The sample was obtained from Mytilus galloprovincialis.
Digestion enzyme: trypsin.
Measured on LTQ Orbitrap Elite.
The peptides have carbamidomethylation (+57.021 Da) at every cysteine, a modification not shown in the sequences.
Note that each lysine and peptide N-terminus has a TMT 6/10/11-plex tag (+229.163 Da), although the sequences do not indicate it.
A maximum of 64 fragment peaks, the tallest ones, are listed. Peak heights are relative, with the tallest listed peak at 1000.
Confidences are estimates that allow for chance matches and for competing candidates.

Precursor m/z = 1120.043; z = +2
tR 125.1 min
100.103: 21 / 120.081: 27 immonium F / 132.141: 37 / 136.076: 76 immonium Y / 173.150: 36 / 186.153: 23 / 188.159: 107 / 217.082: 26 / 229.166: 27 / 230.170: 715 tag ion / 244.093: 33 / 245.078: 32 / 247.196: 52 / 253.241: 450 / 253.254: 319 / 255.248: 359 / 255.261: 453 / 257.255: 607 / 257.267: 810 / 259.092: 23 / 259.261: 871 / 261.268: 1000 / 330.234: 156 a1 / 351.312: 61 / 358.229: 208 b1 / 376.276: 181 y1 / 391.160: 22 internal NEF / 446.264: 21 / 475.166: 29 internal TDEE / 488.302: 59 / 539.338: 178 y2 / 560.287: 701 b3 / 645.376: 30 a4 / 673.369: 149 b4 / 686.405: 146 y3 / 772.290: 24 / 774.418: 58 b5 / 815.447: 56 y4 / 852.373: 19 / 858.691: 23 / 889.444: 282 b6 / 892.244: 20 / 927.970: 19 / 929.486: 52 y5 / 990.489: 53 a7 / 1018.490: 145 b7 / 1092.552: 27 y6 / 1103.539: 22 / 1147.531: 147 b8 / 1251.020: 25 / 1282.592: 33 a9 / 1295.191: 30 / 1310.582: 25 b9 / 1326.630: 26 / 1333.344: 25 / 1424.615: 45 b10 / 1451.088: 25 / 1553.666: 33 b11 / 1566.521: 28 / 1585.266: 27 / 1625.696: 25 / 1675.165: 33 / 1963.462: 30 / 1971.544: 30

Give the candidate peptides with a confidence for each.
{"QSDITDEEYNEFYK": "99%"}

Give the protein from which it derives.
Heat shock protein 90kDa beta (MGAL_10B072105, A0A8B6BR27), residues 357 to 370.

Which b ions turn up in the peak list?
b1, b3, b4, b5, b6, b7, b8, b9, b10 and b11.

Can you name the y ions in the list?
y1, y2, y3, y4, y5 and y6.